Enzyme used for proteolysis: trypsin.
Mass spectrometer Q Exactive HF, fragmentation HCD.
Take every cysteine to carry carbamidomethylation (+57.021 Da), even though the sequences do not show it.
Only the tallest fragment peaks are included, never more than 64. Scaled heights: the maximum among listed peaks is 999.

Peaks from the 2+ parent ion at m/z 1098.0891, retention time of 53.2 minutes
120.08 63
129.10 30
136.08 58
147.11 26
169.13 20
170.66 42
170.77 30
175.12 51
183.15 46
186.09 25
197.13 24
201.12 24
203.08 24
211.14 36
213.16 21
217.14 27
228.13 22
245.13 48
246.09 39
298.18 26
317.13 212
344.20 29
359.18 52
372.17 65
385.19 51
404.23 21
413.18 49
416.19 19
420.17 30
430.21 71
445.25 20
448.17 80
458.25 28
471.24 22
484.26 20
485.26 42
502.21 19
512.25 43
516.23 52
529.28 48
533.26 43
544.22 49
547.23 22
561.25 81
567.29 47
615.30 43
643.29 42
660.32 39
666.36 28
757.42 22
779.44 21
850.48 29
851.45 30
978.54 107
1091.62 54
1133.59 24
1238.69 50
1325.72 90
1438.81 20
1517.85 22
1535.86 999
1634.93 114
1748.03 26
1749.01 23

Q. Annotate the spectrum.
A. 175.12 -> y1 +R, 404.23 -> y4 +GAT, 567.29 -> y5 +Y, 666.36 -> y6 +V, 779.44 -> y7 +I, 850.48 -> y8 +A, 978.54 -> y10 +GA, 1091.62 -> y11 +I, 1238.69 -> y12 +F, 1325.72 -> y13 +S, 1438.81 -> y14 +I, 1535.86 -> y15 +P, 1634.93 -> y16 +V, 203.08 -> b2 +MA, 317.13 -> b3 +N, 448.17 -> b4 +M, 561.25 -> b5 +L, 660.32 -> b6 +V, 1517.85 -> y15-H2O, 544.22 -> b5-NH3, 643.29 -> b6-NH3, 420.17 -> a4, 533.26 -> a5, 169.13 -> int. VP-CO, 183.15 -> int. PI-CO, 186.09 -> int. AN, 197.13 -> int. VP, 201.12 -> int. IS, 211.14 -> int. PI, 213.16 -> int. LV, 217.14 -> int. ML-CO, 245.13 -> int. ML, 246.09 -> int. NM, 298.18 -> int. PIS, 344.20 -> int. MLV, 359.18 -> int. NML, 430.21 -> int. ANML, 120.08 -> imm(F), 136.08 -> imm(Y)

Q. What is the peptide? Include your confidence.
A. MANMLVPISFIGAAIVYGATR [0.99]

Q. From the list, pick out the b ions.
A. b2, b3, b4, b5 and b6.

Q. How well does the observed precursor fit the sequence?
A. Expected m/z 1098.0894; deviation -0.3 ppm.